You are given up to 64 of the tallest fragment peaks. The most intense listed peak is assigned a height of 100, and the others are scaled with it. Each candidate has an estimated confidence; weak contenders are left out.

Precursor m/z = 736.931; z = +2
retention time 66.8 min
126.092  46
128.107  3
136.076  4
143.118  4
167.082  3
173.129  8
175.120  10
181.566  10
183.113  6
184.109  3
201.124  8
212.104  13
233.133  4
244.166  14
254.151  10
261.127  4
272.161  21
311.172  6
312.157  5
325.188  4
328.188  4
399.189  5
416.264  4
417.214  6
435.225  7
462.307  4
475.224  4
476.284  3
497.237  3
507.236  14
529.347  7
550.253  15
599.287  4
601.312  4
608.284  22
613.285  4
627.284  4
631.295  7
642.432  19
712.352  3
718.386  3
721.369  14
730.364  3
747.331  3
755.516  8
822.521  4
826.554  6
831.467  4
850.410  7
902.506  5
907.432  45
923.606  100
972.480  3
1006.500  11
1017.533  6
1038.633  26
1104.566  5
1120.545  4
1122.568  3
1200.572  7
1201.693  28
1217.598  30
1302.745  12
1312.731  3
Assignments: K(ac)-NH3 immonium (126.092) | Y immonium (136.076) | a1 (143.118) | y1 (175.120) | a2 (244.166) | b2-H2O (254.151) | b2 (272.161) | y3 (416.264) | b3-H2O (417.214) | b3 (435.225) | y8^2+ (462.307) | y4 (529.347) | b4 (550.253) | y5 (642.432) | y6 (755.516) | y7 (826.554) | y8 (923.606) | y9 (1038.633) | y10 (1201.693) | y11 (1302.745)
Matches:
  K(+42.01)TYDPAIILK(+42.01)AR - 90%
Monoisotopic mass: 1471.8399 Da; Bond coverage: 10 of 11; Protein match: KRR1 small subunit processome component (KRR1, P25586); Residues: 87-98; Species: Saccharomyces cerevisiae

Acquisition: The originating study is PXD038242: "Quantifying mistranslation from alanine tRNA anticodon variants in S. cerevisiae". The origin of the sample is Saccharomyces cerevisiae. Sample details: material: cells; medium: medium lacking leucine and uracil. Digestion of the proteins employed trypsin. Spectra from Orbitrap Eclipse, fragmentation method HCD.